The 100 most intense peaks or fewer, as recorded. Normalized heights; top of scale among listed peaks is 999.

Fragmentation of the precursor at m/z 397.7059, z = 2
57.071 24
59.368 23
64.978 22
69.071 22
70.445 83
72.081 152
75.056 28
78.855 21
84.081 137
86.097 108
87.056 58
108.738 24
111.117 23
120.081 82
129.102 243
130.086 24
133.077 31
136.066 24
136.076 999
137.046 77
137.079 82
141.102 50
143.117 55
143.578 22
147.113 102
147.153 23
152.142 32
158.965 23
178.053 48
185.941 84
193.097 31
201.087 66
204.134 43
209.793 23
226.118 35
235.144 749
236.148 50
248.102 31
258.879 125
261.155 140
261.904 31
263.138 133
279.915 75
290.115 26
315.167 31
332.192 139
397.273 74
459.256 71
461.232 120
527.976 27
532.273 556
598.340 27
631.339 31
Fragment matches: 147.11 y_1+, 261.16 y_2+, 332.19 y_3+, 461.23 y_4+, 532.27 y_5+, 631.34 y_6+, 263.14 b_2+, 129.10 y_1-H2O+, 130.09 y_1-NH3+, 315.17 y_3-NH3+, 235.14 a_2+, 201.09 internal AE, 72.08 imm(V), 84.08 imm(K-NH3), 87.06 imm(N), 136.08 imm(Y), 137.08 imm(Y) iso1, 236.15 a_2+ iso1
Candidate: YVAEANK [0.99]
Formula: C35H55N9O12; Theoretical neutral mass: 793.3970 Da; Error: +0.3 ppm; Cleavages seen: 6 of 6; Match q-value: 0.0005

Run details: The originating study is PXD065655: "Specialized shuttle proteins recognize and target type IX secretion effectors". Sample from Flavobacterium johnsoniae. Recorded for this sample: strain: CJ1827 (streptomycin-resistant derivative of ATCC 17061); material: cell lysate; medium: Casitone Yeast Extract (CYE); extract: anti-GFP co-immunoprecipitation after DSSO cross-linking. Proteins were proteolysed with trypsin. These spectra were measured on Q Exactive Plus. The peak lists were processed by MaxQuant, which moves fragments of known charge to their 1+ m/z.